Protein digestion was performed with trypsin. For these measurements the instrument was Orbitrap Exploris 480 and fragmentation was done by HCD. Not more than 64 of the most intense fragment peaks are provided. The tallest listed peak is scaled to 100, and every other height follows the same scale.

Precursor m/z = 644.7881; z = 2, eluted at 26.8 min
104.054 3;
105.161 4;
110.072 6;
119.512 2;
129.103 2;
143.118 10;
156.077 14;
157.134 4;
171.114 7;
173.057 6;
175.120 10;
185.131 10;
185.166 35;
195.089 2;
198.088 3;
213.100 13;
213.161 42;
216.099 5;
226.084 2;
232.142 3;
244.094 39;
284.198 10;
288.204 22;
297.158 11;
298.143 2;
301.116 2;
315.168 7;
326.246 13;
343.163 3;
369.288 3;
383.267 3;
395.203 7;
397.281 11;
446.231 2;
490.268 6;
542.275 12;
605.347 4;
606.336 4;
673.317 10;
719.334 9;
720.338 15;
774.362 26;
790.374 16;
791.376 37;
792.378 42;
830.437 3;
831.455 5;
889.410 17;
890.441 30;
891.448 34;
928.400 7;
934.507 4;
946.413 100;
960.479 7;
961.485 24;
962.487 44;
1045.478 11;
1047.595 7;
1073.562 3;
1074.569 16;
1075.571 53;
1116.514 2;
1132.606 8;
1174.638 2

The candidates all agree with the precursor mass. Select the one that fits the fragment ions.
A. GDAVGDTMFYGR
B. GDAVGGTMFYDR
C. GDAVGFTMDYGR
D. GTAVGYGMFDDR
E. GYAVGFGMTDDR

A, that is, GDAVGDTMFYGR. For the b and y ions, the match counts are 12 for A, 7 for B, 9 for C, 1 for D and 1 for E.

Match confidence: 99%
Labelled peaks:
y8+: 946.413
b3+: 244.094
y6+: 774.362
y4+: 542.275
y9+: 1045.478
y1+: 175.120
y5+: 673.317
y3+: 395.203
a4+: 315.168
y8-H2O+: 928.400
b2+: 173.057
a3+: 216.099
y2+: 232.142
b4+: 343.163
imm M: 104.054
b3-H2O+: 226.084
y10+: 1116.514
Probable second peptide in the scan: LVLAVANDSDIR (2+), giving b2+ 213.161, y2+ 288.204, b3+ 326.246, b4+ 397.281, y4+ 490.268, y6+ 719.334, y7+ 790.374, y9+ 960.479, y10+ 1073.562